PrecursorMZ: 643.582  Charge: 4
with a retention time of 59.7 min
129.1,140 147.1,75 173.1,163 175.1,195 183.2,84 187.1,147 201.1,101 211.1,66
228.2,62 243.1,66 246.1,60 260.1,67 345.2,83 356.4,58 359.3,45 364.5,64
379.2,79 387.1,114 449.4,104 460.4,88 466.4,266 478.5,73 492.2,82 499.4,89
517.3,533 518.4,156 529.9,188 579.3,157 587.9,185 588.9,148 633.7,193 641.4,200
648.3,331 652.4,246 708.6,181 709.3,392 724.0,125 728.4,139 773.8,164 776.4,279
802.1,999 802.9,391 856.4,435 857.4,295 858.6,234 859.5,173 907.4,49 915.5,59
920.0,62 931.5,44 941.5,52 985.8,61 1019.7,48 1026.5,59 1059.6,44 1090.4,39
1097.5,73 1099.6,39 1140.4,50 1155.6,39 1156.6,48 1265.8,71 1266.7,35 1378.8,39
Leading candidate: IRELESQIGELQEDLESERAAR
Posterior probability: 98%
Lower-ranked matches: none found
Mods: none
Elemental formula: C106H179N33O41
Matched intensity: 43%
Cleavages seen: 11 of 21
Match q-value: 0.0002
Fragment matches: y1 175.1 | y2-H2O 228.2 | y2 246.1 | y6++ 345.2 | y8++ 466.4 | b5 641.4 | y11++ 652.4 | y12++ 709.3 | b6 728.4 | y13++ 773.8 | b20+++ 776.4 | y14++ 802.1 | b7 856.4 | b7 isotope 857.4 | y8 931.5 | a8 941.5 | b9 1026.5 | b10 1155.6 | b12-H2O 1378.8

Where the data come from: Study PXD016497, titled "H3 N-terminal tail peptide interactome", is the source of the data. Sample origin: Xenopus laevis. Recorded for this sample: material: egg extract; extract: biotinylated H3.3 N-terminal tail peptide pull-down, streptavidin beads. Proteolytic enzyme: trypsin. The peptide ions were fragmented by HCD; the mass spectrometer was Orbitrap Fusion. Expect fragment mass errors of up to 0.5 m/z.